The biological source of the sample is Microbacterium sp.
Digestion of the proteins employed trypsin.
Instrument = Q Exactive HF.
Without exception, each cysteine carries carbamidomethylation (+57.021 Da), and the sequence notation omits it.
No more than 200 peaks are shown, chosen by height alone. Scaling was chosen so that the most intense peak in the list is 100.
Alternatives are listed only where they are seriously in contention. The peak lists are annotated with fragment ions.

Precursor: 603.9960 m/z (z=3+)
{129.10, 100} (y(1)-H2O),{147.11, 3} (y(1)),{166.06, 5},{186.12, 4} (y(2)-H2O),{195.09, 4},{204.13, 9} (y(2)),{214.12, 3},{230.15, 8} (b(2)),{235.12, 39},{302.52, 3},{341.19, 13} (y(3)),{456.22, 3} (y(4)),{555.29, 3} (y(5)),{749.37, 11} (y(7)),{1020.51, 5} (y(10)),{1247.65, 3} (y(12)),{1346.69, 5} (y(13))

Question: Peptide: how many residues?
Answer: Residue count: 17.

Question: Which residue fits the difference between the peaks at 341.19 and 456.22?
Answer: For a gap of 115.03, the match is aspartate (D), with residue mass 115.03.

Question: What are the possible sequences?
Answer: TKPHVNIGTIGHVDHGK (very high)

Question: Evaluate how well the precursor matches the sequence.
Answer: By calculation the m/z is 603.9955, which means an error of +0.9 ppm.

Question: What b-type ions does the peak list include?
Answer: b2.

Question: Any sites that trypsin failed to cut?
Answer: Zero missed sites.

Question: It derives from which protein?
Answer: Elongation factor Tu (tuf, A0A147F023, Microbacterium testaceum), residues 9 to 25; it is shared, with other genes numbering 1.